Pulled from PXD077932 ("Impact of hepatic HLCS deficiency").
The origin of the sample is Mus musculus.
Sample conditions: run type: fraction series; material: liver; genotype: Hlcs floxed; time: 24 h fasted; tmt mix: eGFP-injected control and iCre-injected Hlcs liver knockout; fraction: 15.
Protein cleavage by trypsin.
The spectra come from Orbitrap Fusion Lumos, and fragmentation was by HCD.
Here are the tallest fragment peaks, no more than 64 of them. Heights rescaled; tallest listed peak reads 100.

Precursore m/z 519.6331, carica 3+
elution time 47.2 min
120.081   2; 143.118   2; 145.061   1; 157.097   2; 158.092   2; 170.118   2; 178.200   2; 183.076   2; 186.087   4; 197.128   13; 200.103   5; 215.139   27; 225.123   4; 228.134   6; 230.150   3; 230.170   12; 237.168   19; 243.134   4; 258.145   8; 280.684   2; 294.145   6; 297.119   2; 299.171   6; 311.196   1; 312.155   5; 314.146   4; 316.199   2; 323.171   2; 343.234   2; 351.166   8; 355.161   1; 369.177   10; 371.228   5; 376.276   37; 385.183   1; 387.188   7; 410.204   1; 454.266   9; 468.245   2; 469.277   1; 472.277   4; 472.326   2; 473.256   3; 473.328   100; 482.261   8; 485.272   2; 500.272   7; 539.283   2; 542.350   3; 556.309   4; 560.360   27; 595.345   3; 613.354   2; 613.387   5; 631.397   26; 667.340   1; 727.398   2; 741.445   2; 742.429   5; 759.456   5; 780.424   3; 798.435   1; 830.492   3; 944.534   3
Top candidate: EISGIINAQASPK(+229.16) (0.99)
Modifications: a TMT 6/10/11-plex tag on K13
Molecular formula: C65[13C]4H118N17[15N]O22
Mass error: +0.1 ppm
Matched intensity: 83%
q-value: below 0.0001
Species: Mus musculus
Order not shown by the fragments: E1-I2, S3-G4
Marked peaks:
145.061	internal SG
158.092	internal NA-CO
186.087	internal NA
200.103	internal AQ
215.139	a(2)+
225.123	b(2)-H2O+
228.134	internal IN
230.170	whole tag
237.168	y(2)++
243.134	b(2)+
258.145	internal ISG
280.684	y(3)++
299.171	internal INA
312.155	b(3)-H2O+
314.146	internal NAQ
316.199	y(4)++
369.177	b(4)-H2O+
371.228	y(5)-H2O++
376.276	y(1)+
385.183	internal NAQA
387.188	b(4)+
472.277	a(5)+
473.328	y(2)+
482.261	b(5)-H2O+
500.272	b(5)+
542.350	y(3)-H2O+
560.360	y(3)+
595.345	b(6)-H2O+
613.354	b(6)+
613.387	y(4)-H2O+
631.397	y(4)+
727.398	b(7)+
741.445	y(5)-H2O+
742.429	y(5)-NH3+
759.456	y(5)+
780.424	b(8)-H2O+
798.435	b(8)+
830.492	y(6)+
944.534	y(7)+